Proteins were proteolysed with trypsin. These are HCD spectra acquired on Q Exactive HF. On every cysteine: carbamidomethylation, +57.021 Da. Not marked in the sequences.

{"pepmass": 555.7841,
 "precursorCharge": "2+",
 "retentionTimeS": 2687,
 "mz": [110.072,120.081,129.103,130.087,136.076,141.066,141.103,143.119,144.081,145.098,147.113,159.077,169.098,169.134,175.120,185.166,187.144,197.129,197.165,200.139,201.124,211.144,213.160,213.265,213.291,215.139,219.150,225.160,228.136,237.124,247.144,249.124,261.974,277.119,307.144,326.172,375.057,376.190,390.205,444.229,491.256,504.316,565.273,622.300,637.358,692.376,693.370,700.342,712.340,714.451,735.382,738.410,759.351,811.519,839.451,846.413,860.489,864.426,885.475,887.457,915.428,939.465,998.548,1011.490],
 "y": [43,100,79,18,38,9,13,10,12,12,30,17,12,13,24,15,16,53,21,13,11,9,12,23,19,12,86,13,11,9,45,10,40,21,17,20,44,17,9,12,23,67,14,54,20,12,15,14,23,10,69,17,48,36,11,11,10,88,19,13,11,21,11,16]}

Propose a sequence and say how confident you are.
VFELMTNTR (prob. 99%)

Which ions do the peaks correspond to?
175.120 y(1), 390.205 y(3), 491.256 y(4), 622.300 y(5), 735.382 y(6), 864.426 y(7), 1011.490 y(8), 247.144 b(2), 376.190 b(3), 237.124 y(4)-H2O++, 846.413 y(7)-H2O, 219.150 a(2), 120.081 immonium F

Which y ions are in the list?
y1, y3, y4, y5, y6, y7 and y8.

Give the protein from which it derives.
Proteasome activator complex subunit 1 (psme1, Q9PTH5), residues 153 to 161.

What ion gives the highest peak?
m/z 120.081 = immonium F; the immonium ion of phenylalanine.